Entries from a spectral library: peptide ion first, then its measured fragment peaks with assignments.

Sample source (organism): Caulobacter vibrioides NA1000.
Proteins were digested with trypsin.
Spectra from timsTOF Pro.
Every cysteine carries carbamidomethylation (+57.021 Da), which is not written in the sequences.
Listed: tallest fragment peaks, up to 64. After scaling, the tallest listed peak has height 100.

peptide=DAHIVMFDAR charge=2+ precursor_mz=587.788
229.129 (5) (y2-NH3)
246.156 (15) (y2)
258.110 (4)
267.109 (6)
306.117 (16) (b3-H2O)
324.114 (4)
324.129 (51) (b3)
325.128 (31)
338.199 (4)
344.152 (4) (y3-NH3)
345.219 (5)
350.220 (4) (int. HIV)
374.205 (6)
409.221 (4) (a4)
419.209 (4) (b4-H2O)
437.212 (23) (b4)
446.279 (6)
472.750 (5)
473.263 (4)
478.753 (4)
486.246 (4) (y8-NH3++)
490.270 (4)
501.232 (4)
502.743 (4)
503.241 (4)
508.247 (10) (y4)
516.753 (7)
522.250 (5)
530.278 (5) (y9++)
530.813 (5)
536.283 (15) (b5)
537.262 (4)
538.260 (9)
575.308 (4)
578.774 (4) (precursor-H2O++)
579.312 (10)
597.658 (5)
609.321 (11)
639.280 (16) (y5)
667.330 (4) (b6)
678.316 (4)
696.335 (11)
732.441 (6)
738.359 (58) (y6)
743.349 (4)
746.389 (17)
777.385 (4)
842.400 (4)
845.474 (6)
849.980 (4)
851.448 (34) (y7)
859.492 (7)
861.422 (4)
902.548 (22)
931.426 (4)
988.501 (16) (y8)
997.567 (4)
1030.601 (9)
1043.479 (5)
1043.581 (4)
1061.501 (40)
1093.567 (5)
1129.529 (7)
1174.581 (100)
Reliability: very strong, 99%

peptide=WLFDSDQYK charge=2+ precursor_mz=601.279
227.154 (3)
255.149 (21)
267.118 (1)
272.175 (39) (a2)
283.138 (3)
283.146 (4)
300.154 (3)
300.171 (10) (b2)
310.174 (4) (y2)
331.124 (4) (int. SDQ)
350.141 (2)
389.140 (3)
402.217 (4)
403.174 (2)
420.219 (3)
421.208 (12) (y3-NH3)
423.261 (1)
430.211 (3)
438.235 (6) (y3)
446.153 (6) (int. DSDQ)
447.242 (1) (b3)
448.224 (2)
451.703 (1) (y7++)
465.163 (4) (int. FDSD)
466.174 (2)
482.186 (2)
505.236 (2)
518.253 (2)
533.788 (2)
537.198 (2)
545.239 (3)
553.259 (8) (y4)
569.765 (2)
571.262 (1)
578.246 (2)
581.219 (2)
593.224 (4)
605.257 (2)
609.210 (2)
625.238 (2)
640.294 (28) (y5)
681.371 (2)
704.283 (1)
711.263 (3)
728.275 (4)
728.289 (2)
737.312 (2) (y6-H2O)
738.293 (2) (y6-NH3)
755.277 (5)
755.320 (38) (y6)
765.318 (2)
831.068 (2)
857.375 (1)
875.357 (2) (b7-NH3)
884.378 (5) (y7-H2O)
902.388 (100) (y7)
997.458 (3) (y8-H2O)
1015.474 (33) (y8)
1026.469 (2)
1037.456 (2)
1070.467 (4)
1156.530 (9)
1184.534 (11)
1188.543 (3)
Reliability: very strong, 99%